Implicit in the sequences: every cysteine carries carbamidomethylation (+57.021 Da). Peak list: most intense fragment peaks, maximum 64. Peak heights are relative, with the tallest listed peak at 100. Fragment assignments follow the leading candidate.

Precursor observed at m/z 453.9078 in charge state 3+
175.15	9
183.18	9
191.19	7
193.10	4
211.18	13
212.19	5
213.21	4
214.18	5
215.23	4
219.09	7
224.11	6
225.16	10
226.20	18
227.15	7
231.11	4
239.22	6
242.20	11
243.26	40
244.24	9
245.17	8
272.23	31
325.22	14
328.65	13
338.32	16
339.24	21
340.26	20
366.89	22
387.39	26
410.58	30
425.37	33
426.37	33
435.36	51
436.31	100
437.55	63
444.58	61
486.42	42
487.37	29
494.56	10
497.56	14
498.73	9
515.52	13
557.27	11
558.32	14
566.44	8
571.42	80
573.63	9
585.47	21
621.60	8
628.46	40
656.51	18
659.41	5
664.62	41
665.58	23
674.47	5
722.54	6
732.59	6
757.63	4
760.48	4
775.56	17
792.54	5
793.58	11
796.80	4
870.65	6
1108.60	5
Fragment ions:
y1+ 175.15
y2+ 272.23
y3+ 387.39
y4+ 486.42
y5+ 585.47
y6+ 732.59
y6++ 366.89
y10++ 571.42
b2+ 219.09
b6+ 628.46
b7+ 775.56
b4-H2O+ 426.37
a2+ 191.19
Match: SMPQALFVVDPR
Confidence: 99%
Runners-up: none found
Modifications: none
Formula: C61H98N16O17S
Calculated monoisotopic mass: 1358.7017 Da
Taxon: Staphylococcus aureus
Observed mass: 1358.702 Da
Order not shown by the fragments: S1-M2, P3-L6

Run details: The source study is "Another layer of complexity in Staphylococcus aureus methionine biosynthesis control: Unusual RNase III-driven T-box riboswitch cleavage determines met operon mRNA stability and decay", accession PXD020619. Sample organism: Staphylococcus aureus subsp. aureus str. Newman. Sample details: strain: Newman; material: cells; medium: chemically defined medium without methionine; treatment: methionine addition after methionine deprivation; dose: 10 mM methionine. Protease: trypsin. Fragments were measured at unit resolution, so match them within 0.5 m/z.